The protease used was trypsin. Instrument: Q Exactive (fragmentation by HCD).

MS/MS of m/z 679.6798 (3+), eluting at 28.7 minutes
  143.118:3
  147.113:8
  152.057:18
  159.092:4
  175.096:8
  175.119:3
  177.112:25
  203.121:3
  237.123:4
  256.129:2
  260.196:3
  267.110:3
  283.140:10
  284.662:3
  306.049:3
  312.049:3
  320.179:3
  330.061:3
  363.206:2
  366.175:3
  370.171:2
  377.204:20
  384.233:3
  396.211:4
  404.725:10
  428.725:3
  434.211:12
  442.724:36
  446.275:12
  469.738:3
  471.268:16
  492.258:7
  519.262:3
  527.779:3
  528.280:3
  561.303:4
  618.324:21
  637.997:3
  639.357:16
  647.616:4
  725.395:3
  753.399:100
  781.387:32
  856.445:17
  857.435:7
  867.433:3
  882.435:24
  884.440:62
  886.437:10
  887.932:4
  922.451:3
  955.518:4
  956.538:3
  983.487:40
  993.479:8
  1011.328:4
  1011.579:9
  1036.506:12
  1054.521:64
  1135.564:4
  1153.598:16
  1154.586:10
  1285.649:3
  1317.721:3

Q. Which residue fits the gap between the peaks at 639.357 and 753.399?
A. For a gap of 114.042, the match is asparagine (N), with residue mass 114.043.

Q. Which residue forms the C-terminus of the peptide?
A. It is lysine (K).

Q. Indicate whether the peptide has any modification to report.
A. No modifications to list.

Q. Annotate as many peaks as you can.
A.
y_1: 147.11
y_2: 260.20
y_3: 446.28
y_4: 561.30
y_5: 618.32
y_6: 781.39
y_7: 882.44
y_8: 983.49
y_9: 1054.52
y_10: 1153.60
b_4: 384.23
b_5: 471.27
b_6++: 284.66
b_7: 639.36
b_7++: 320.18
b_8: 753.40
b_8++: 377.20
b_9: 884.44
b_9++: 442.72
b_10++: 492.26
b_11++: 527.78
y_9-H2O: 1036.51
b_9-NH3++: 434.21
b_11-NH3++: 519.26
a_9: 856.45
int. SPA: 256.13
int. PAN: 283.14
int. SPAN: 370.17
Imm-W: 159.09
b_11++ 13C: 528.28

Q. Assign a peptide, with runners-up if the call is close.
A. GRAVSPANMVATTYGDWLK, secure, 99%

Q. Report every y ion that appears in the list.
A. y1, y2, y3, y4, y5, y6, y7, y8, y9 and y10.

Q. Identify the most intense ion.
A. You are looking at b_8 at m/z 753.399, which corresponds to the first 8 residues (GRAVSPAN), charge 1+.